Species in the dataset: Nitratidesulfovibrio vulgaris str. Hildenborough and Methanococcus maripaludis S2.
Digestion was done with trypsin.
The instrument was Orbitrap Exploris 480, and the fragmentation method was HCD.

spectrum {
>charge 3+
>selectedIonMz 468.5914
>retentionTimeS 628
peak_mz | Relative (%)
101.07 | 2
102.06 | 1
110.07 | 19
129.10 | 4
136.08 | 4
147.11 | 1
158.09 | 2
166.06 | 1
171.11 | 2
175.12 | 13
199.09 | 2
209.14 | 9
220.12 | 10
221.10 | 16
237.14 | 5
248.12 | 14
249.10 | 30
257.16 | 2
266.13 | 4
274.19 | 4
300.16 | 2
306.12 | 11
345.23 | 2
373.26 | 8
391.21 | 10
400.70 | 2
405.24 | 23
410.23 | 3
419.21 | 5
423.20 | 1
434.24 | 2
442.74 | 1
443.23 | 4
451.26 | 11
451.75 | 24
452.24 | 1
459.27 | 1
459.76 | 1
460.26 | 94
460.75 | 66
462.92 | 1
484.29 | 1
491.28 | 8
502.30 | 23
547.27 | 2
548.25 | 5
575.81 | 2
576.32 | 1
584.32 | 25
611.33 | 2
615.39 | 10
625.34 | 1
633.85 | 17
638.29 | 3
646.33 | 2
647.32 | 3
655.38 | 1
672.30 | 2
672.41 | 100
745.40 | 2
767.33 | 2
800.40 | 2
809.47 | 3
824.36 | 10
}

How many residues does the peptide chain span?
Its length is 12 residues.

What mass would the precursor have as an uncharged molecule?
Mass (neutral) 1402.752 Da, computed as (m/z − 1.00728) × 3.

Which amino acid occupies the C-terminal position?
R (arginine).

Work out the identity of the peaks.
584.32 is y(10)++ | 110.07 is imm(H) | 633.85 is y(11)++ | 175.12 is y(1) | 209.14 is a(2) | 491.28 is y(8)++ | 237.14 is b(2) | 611.33 is y(5) | 575.81 is y(10)-NH3++ | 345.23 is y(3) | 158.09 is y(1)-NH3 | 423.20 is b(4) | 102.06 is imm(E) | 462.92 is precursor-NH3+++ | 625.34 is y(11)-NH3++

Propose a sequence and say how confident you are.
HVADTLRHEGLR 0.99
Likely interfering peptide: QHGIEVVR [z=2] - 266.13 is b(2) | 274.19 is y(2) | 373.26 is y(3) | 502.30 is y(4) | 615.39 is y(5) | 672.41 is y(6) | 809.47 is y(7)